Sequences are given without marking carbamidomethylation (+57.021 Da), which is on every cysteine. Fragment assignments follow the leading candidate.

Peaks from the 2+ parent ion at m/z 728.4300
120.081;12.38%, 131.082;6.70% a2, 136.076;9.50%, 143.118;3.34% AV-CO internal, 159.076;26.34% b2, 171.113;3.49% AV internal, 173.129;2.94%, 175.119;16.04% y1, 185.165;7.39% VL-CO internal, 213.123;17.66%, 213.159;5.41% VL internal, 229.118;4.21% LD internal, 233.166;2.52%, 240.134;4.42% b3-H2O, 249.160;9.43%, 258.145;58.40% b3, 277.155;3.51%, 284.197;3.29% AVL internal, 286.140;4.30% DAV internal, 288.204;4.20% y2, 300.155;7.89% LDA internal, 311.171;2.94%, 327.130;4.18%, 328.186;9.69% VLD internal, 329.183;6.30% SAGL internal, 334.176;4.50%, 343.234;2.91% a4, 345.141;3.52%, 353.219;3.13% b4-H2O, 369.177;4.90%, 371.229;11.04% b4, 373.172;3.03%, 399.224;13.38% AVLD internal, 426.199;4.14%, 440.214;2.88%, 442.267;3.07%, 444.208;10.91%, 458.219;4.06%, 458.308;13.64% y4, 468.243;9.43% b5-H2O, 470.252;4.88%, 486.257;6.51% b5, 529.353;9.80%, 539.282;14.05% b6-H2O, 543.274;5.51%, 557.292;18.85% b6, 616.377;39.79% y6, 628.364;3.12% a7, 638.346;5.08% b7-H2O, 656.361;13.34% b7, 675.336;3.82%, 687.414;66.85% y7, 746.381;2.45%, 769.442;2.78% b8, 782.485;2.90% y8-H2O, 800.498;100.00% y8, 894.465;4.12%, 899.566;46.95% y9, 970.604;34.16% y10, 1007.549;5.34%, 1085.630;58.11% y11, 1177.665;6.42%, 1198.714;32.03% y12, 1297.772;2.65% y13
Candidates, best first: {"SAVLDAVIASAGLLR": "confident, 99%"}
Formula: C64H114N18O20
Calculated mass: 1454.8457 Da
Error: -0.2 ppm
Bond coverage: 11 of 14
Taxon: Homo sapiens
Residues the ladder does not order: S1-A2, S10-A11, G12-L13

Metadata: The sample was sourced from Homo sapiens. Fragmentation mode: HCD.